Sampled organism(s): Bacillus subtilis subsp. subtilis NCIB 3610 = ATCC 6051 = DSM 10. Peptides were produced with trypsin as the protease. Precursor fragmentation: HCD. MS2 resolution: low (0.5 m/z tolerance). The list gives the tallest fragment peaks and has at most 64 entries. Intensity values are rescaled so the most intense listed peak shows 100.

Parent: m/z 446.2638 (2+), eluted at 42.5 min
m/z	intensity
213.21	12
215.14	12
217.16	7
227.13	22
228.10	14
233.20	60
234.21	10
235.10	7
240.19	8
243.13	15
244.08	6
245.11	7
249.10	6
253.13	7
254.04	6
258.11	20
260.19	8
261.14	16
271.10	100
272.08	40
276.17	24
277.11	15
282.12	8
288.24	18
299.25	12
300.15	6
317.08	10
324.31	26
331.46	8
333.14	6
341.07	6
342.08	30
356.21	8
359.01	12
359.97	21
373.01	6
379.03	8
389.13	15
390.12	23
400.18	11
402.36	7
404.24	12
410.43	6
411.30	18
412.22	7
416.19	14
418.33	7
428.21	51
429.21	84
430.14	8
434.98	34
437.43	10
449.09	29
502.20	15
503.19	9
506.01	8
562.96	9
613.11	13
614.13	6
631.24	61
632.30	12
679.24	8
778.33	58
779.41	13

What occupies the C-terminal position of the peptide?
The residue is lysine (K).

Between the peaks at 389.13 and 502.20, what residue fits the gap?
Observed difference: 113.07. Matching residue: leucine or isoleucine (L/I). Residue mass: 113.08.

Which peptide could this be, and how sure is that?
LFELIEK [99%]

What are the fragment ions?
a2 233.20, y2-H2O 258.11, b2 261.14, y2 276.17, y3 389.13, b3 390.12, parent-H2O++ 437.43, y4 502.20, y5 631.24, y5 13C 632.30, y6 778.33, y6 13C 779.41

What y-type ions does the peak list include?
y2, y3, y4, y5 and y6.

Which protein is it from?
Type II methyltransferase M2.BsuMI (ydiP, O34680), residues 92 to 98.

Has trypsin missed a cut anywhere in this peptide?
No.